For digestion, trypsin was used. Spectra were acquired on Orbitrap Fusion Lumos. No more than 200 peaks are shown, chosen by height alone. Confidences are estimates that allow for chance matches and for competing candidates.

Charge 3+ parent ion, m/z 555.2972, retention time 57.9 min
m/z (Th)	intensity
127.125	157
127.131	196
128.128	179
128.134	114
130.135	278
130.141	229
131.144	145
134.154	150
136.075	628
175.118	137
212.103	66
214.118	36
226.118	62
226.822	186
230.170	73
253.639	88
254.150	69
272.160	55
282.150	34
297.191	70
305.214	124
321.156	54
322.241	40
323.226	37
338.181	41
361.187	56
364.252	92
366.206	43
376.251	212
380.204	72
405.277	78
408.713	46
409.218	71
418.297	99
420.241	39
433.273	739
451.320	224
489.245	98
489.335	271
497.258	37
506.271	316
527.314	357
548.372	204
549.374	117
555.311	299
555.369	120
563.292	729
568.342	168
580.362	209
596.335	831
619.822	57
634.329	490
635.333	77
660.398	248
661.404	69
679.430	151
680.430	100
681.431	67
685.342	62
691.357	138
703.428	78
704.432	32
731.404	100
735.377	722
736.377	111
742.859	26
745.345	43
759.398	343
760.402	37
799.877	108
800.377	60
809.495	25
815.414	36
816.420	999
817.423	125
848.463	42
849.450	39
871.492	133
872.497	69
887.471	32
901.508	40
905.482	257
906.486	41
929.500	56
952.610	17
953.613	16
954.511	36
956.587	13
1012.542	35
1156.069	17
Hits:
  [TMTpro]-QYYGITAGPAYR: 85%
  [TMTpro]-QYYGLTAGPAYR: 10%
The sequence fits with Ile and with Leu.
Molecular formula: C71[13C]7H115N17[15N]2O21
Mass error: +0.4 ppm
Backbone bonds with an ion: 11 of 11
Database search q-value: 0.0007
Observed mass: 1662.870 Da
Peptide ends: one end was not made by the enzyme
Order not shown by the fragments: none
Peak identities (best match): 816.420 b4; 596.335 b2; 433.273 b1; 563.292 y5; 735.377 y7; 136.075 imm. Y; 634.329 y6; 759.398 b3; 506.271 y4; 130.135 reporter; 905.482 y9; 130.141 reporter; 127.131 reporter; 128.128 reporter; 568.342 a2; 127.125 reporter; 134.154 reporter; 131.144 reporter; 175.118 y1; 817.423 b4 M+1; 305.214 whole tag; 128.134 reporter; 736.377 y7 M+1; 731.404 a3; 489.245 y4-17; 253.639 y4(2+); 405.277 a1; 635.333 y6 M+1; 409.218 y3; 254.150 int GIT-18; 226.118 int AGP; 929.500 b5; 272.160 int GIT; 321.156 y2-17; 848.463 y8; 338.181 y2; 906.486 y9 M+1; 901.508 a5; 760.402 b3 M+1; 1012.542 b6-18; 282.150 y5(2+); 887.471 y9-18